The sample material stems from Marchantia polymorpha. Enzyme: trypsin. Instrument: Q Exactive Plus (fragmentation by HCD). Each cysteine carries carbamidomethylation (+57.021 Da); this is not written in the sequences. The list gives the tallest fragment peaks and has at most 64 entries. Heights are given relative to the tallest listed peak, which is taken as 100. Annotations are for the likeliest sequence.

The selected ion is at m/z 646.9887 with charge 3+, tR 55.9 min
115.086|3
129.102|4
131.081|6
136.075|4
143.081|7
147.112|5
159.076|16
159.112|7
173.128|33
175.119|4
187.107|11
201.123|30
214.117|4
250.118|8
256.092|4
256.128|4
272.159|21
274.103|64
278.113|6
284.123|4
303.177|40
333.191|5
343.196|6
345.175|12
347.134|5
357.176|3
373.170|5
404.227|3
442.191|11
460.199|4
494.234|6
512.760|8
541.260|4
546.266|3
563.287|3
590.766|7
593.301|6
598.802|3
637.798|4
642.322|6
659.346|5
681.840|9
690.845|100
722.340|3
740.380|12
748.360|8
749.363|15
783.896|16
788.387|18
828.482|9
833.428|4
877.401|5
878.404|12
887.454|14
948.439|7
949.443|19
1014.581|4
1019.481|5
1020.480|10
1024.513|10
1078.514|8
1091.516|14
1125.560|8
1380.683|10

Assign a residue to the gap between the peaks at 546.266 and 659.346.
The step is 113.080; leucine or isoleucine (L/I) has residue mass 113.084 and matches it.

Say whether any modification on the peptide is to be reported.
No, none to report.

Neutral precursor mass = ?
It comes to 1937.944 Da, via (m/z − 1.00728) × 3.

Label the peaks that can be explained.
ion	m/z
y1 +R	175.119
y2 +Q	303.177
y4 +QD	546.266
y5 +L	659.346
y6 +E	788.387
y7 +V	887.454
y8 +H	1024.513
y8++	512.760
y9 +T	1125.560
y9++	563.287
y10++ +A	598.802
y11++ +S	642.322
y12 +P	1380.683
y12++	690.845
y13++ +V	740.380
y14++ +S	783.896
y15++ +V	833.428
b2 +TG	159.076
b3 +D	274.103
b4 +V	373.170
b5 +S	460.199
y12-H2O++	681.840
b3-H2O	256.092
b5-H2O	442.191
b6-H2O	541.260
a2	131.081
a4	345.175
internal-VS-CO	159.112
internal-VS	187.107
internal-PSA	256.128
internal-LQD	357.176
internal-PSATH	494.234
internal-PSATHV	593.301

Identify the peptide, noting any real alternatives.
TGDVSVPSATHVELQDQR [0.99]
Probable co-eluting peptide: SLAAAEGSAEAWK, charge 2, m/z 645.82; its peaks: y1 147.112, b2 201.123, b3 272.159, y2 333.191, b4 343.196, y3 404.227, y7 748.360, y8 877.401, y9 948.439, y10 1019.481